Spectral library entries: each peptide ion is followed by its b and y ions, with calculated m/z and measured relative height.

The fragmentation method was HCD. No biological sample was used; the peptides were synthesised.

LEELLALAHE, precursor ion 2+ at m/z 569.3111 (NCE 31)
```
148.060		100 <y_1>
243.134		10000 <b_2>
285.119		4800 <y_2>
327.184		200 <y_6(2+)>
356.156		3101 <y_3>
372.177		5698 <b_3>
469.241		2800 <y_4>
485.261		2100 <b_4>
540.278		6699 <y_5>
598.345		300 <b_5>
653.362		5801 <y_6>
669.382		400 <b_6>
766.446		3201 <y_7>
895.488		7402 <y_8>
1024.531		1801 <y_9>
```

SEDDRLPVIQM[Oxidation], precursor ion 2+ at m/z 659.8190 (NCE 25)
```
166.053		3799 <y_1>
217.082		600 <b_2>
294.112		5400 <y_2>
332.109		300 <b_3>
407.196		2700 <y_3>
456.725		400 <b_8(2+)>
513.267		400 <b_9(2+)>
577.296		600 <b_10(2+)>
603.237		600 <b_5>
603.317		1899 <y_5>
716.321		2700 <b_6>
912.442		6001 <b_8>
1025.526		10000 <b_9>
1102.556		600 <y_9>
1153.585		3601 <b_10>
```

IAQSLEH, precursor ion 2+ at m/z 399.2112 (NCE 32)
```
156.077		10000 <y_1>
185.128		1899 <b_2>
285.119		3601 <y_2>
398.203		1500 <y_3>
485.235		3401 <y_4>
613.294		900 <y_5>
684.331		3899 <y_6>
```

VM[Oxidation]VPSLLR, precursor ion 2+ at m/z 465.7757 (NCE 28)
```
175.119		400 <y_1>
247.111		5898 <b_2>
293.190		400 <y_5(2+)>
342.724		100 <y_6(2+)>
346.180		1400 <b_3>
416.241		300 <y_7(2+)>
488.319		300 <y_4>
585.372		10000 <y_5>
684.440		5000 <y_6>
831.476		500 <y_7>
```

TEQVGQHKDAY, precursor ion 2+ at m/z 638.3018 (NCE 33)
```
182.081		2100 <y_1>
231.098		7300 <b_2>
253.118		1100 <y_2>
359.156		9399 <b_3>
458.225		1801 <b_4>
496.240		3899 <y_4>
512.246		3999 <b_9(2+)>
515.246		2800 <b_5>
523.257		3000 <y_9(2+)>
547.765		3101 <b_10(2+)>
633.299		5200 <y_5>
761.358		1000 <y_6>
780.363		1500 <b_7>
818.379		10000 <y_7>
908.458		1100 <b_8>
917.448		6299 <y_8>
1045.506		1400 <y_9>
```

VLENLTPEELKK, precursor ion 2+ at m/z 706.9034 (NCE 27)
```
147.113		1091 <y_1>
213.160		6729 <b_2>
275.208		1091 <y_2>
342.202		1637 <b_3>
388.292		909 <y_3>
456.245		1818 <b_4>
517.334		728 <y_4>
536.306		1091 <y_9(2+)>
569.329		2000 <b_5>
600.827		4910 <y_10(2+)>
646.377		182 <y_5>
657.369		3274 <y_11(2+)>
670.377		1091 <b_6>
743.430		10000 <y_6>
844.477		8364 <y_7>
957.562		2363 <y_8>
1071.604		3818 <y_9>
1138.599		182 <b_10>
1200.647		4910 <y_10>
1313.731		364 <y_11>
```

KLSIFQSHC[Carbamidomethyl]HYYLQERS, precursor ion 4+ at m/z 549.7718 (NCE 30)
```
106.050		2100 <y_1>
242.186		800 <b_2>
260.130		400 <y_4(2+)>
262.151		700 <y_2>
295.189		100 <b_5(2+)>
316.672		800 <y_5(2+)>
329.218		200 <b_3>
391.194		2700 <y_3>
398.203		400 <y_6(2+)>
413.541		700 <b_10(3+)>
442.302		1200 <b_4>
464.875		400 <y_10(3+)>
467.896		2200 <b_11(3+)>
471.264		200 <b_8(2+)>
479.735		800 <y_7(2+)>
493.886		400 <y_11(3+)>
519.252		10000 <y_4>
522.250		2000 <b_12(3+)>
548.265		300 <y_8(2+)>
551.279		300 <b_9(2+)>
559.945		500 <b_13(3+)>
585.595		1899 <y_13(3+)>
589.371		700 <b_5>
619.809		6401 <b_10(2+)>
623.290		1600 <y_14(3+)>
628.280		1400 <y_9(2+)>
632.336		9399 <y_5>
652.300		4700 <y_15(3+)>
689.995		2700 <y_16(3+)>
696.809		1801 <y_10(2+)>
701.340		3999 <b_11(2+)>
740.325		3401 <y_11(2+)>
782.872		1700 <b_12(2+)>
795.400		4299 <y_6>
804.355		1100 <y_12(2+)>
839.414		300 <b_13(2+)>
877.889		3799 <y_13(2+)>
934.431		400 <y_14(2+)>
958.463		800 <y_7>
977.947		800 <y_15(2+)>
1095.522		200 <y_8>
1101.551		200 <b_9>
1255.552		200 <y_9>
```

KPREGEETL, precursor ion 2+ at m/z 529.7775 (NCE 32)
```
132.102		3000 <y_1>
226.155		200 <b_2>
233.150		4099 <y_2>
349.185		800 <b_6(2+)>
362.192		100 <y_3>
382.256		400 <b_3>
413.706		4199 <b_7(2+)>
464.230		7598 <b_8(2+)>
465.730		300 <y_8(2+)>
511.299		300 <b_4>
568.320		400 <b_5>
697.363		2400 <b_6>
826.405		6802 <b_7>
833.400		900 <y_7>
927.453		1801 <b_8>
930.453		10000 <y_8>
```

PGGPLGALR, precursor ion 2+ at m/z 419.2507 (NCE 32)
```
155.081		2400 <b_2>
175.119		2200 <y_1>
212.103		1600 <b_3>
288.203		700 <y_2>
313.703		500 <y_6(2+)>
416.262		2400 <y_4>
529.346		1100 <y_5>
626.398		2100 <y_6>
683.420		3899 <y_7>
740.441		10000 <y_8>
```

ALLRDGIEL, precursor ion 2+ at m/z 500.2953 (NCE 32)
```
132.102		5400 <y_1>
185.128		1500 <b_2>
261.145		400 <y_2>
298.213		200 <b_3>
454.314		600 <b_4>
569.341		500 <b_5>
626.362		4700 <b_6>
702.378		1700 <y_6>
739.446		10000 <b_7>
815.462		5498 <y_7>
868.489		8101 <b_8>
928.546		400 <y_8>
```

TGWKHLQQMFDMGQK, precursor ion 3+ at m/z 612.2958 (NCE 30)
```
147.113		4529 <y_1>
159.076		4341 <b_2>
275.171		1132 <y_2>
305.658		566 <b_5(2+)>
332.193		3584 <y_3>
345.156		1321 <b_3>
362.200		566 <b_6(2+)>
363.168		378 <y_6(2+)>
426.230		4341 <b_7(2+)>
428.688		378 <y_7(2+)>
463.233		9810 <y_4>
490.259		5283 <b_8(2+)>
555.779		2642 <b_9(2+)>
578.260		5850 <y_5>
610.310		2075 <b_5>
613.289		6040 <y_10(2+)>
681.818		3396 <y_11(2+)>
686.827		6416 <b_11(2+)>
723.394		3774 <b_6>
725.329		10000 <y_6>
745.866		3396 <y_12(2+)>
752.347		566 <b_12(2+)>
780.858		378 <b_13(2+)>
838.905		2830 <y_13(2+)>
851.452		2642 <b_7>
856.369		6602 <y_7>
867.416		2075 <y_14(2+)>
984.428		4341 <y_8>
1112.486		1132 <y_9>
1225.570		1132 <y_10>
```